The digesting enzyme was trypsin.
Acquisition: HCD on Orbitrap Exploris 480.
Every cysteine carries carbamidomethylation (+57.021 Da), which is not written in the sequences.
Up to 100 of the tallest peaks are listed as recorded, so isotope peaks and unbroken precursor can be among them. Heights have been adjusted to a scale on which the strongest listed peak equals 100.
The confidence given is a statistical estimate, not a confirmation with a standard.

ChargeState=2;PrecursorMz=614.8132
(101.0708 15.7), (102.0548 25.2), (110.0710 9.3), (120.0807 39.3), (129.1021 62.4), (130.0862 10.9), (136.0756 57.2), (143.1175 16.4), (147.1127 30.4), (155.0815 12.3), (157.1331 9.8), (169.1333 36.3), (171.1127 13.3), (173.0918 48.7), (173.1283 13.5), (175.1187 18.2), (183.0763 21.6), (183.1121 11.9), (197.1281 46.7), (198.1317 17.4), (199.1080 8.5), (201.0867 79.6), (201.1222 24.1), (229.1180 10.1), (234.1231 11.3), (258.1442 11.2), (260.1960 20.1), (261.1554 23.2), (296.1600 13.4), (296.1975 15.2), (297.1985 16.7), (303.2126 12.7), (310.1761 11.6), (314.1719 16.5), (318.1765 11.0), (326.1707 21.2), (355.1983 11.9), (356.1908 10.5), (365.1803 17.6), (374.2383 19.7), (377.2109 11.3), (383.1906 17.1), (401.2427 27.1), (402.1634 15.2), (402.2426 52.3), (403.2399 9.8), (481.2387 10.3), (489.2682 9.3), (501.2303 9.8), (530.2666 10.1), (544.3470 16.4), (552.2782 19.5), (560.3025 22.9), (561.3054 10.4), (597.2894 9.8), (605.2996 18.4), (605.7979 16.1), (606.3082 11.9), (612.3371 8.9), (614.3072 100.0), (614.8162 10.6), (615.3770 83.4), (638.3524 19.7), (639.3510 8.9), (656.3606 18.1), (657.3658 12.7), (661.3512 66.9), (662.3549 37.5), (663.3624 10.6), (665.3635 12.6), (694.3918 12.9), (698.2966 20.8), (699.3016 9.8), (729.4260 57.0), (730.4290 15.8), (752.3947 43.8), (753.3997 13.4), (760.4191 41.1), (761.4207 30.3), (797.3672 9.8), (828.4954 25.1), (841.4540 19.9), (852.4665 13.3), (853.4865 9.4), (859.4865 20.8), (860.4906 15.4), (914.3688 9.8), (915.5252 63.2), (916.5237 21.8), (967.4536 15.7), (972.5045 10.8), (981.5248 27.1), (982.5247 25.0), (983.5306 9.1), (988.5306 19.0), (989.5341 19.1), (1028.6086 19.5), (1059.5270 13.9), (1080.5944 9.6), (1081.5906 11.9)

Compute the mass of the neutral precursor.
The m/z less the proton mass (1.00728), all multiplied by 2, is 1227.612 Da.

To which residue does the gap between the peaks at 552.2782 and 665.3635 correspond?
The step is 113.0853; leucine or isoleucine (L/I) has residue mass 113.0841 and matches it.

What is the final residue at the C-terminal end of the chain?
The residue is lysine (K).

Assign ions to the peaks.
* 147.1127 = y1
* 318.1765 = y3
* 481.2387 = y4
* 552.2782 = y5
* 665.3635 = y6
* 752.3947 = y7
* 201.0867 = b2
* 314.1719 = b3
* 129.1021 = y1-H2O
* 130.0862 = y1-NH3
* 183.0763 = b2-H2O
* 296.1600 = b3-H2O
* 102.0548 = a1
* 173.0918 = a2
* 614.8162 = precursor++
* 136.0756 = imm Y
* 753.3997 = y7 13C

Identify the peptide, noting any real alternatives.
EALYSLAYNGK (confidence 98%)
Another precursor seems to contribute: LKDTPTPVEVVTANDIK, 3+, precursor 614.01. Ions: y2 260.1960, y4 489.2682, y5 560.3025, b6 656.3606, y6 661.3512, y7 760.4191, y8 859.4865, b9 981.5248, y9 988.5306, b10 1080.5944